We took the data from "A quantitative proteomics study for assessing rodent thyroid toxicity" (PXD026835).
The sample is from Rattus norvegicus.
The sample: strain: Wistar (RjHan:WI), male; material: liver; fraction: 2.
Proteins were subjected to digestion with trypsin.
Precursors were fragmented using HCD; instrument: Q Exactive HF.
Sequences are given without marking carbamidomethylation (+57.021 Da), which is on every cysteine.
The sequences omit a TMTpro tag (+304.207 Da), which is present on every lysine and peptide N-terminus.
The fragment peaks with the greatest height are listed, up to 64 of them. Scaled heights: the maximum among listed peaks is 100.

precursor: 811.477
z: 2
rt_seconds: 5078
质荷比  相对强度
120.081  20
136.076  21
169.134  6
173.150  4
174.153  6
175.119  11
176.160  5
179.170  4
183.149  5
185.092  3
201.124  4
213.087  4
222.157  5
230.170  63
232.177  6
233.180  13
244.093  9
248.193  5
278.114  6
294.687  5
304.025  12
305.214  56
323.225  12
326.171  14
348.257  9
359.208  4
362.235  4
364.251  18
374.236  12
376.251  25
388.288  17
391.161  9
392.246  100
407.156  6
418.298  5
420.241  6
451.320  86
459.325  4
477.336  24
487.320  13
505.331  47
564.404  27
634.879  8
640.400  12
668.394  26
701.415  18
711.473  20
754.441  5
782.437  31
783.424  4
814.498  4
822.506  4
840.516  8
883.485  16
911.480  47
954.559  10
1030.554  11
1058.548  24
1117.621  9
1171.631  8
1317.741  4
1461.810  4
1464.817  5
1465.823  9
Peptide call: SIYNEFLK
Match confidence: very strong
Mods: only the fixed ones; Elemental formula: C64[13C]14H122N12[15N]4O20; Calculated monoisotopic mass: 1620.9372 Da; Bonds covered: 7 of 7; Observed mass: 1620.939 Da
Matched peaks: 120.08 immonium F | 136.08 immonium Y | 244.09 int NE | 278.11 int YN | 305.21 whole tag | 364.25 a1 | 391.16 int NEF | 392.25 b1 | 407.16 int YNE | 451.32 y1 | 477.34 a2 | 487.32 b2-H2O | 505.33 b2 | 564.40 y2 | 640.40 a3 | 668.39 b3 | 711.47 y3 | 754.44 a4 | 782.44 b4 | 822.51 y4-H2O | 840.52 y4 | 883.49 a5 | 911.48 b5 | 954.56 y5 | 1030.55 a6 | 1058.55 b6 | 1117.62 y6 | 1171.63 b7